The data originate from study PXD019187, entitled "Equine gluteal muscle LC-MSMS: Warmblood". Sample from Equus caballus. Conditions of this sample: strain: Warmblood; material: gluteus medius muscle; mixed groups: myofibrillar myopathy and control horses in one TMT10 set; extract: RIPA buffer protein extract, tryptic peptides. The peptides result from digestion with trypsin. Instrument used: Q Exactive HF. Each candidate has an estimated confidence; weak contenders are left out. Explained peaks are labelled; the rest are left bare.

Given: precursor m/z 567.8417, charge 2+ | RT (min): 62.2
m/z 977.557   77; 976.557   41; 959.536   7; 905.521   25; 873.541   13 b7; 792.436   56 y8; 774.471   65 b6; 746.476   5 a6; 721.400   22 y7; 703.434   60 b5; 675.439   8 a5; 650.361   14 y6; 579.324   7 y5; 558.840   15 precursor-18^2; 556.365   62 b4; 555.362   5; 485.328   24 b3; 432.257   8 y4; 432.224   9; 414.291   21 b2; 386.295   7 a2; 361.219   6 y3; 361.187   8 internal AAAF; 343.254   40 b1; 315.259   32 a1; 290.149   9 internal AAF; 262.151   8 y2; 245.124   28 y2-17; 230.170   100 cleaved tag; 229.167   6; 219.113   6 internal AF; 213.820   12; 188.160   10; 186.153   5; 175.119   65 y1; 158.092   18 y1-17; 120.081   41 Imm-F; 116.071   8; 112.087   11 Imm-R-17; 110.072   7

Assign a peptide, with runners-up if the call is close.
  (+229.16)-LAAAFAVSR	0.99

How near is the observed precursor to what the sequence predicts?
Calculated m/z 567.8453 implies an error of -6.3 ppm.

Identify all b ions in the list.
b1, b2, b3, b4, b5, b6 and b7.

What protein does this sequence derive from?
Trifunctional enzyme subunit beta, mitochondrial (HADHB, A0A9L0RW11), residues 308 to 316 (not unique: other genes encoding it, 2).

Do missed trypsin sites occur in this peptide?
None present.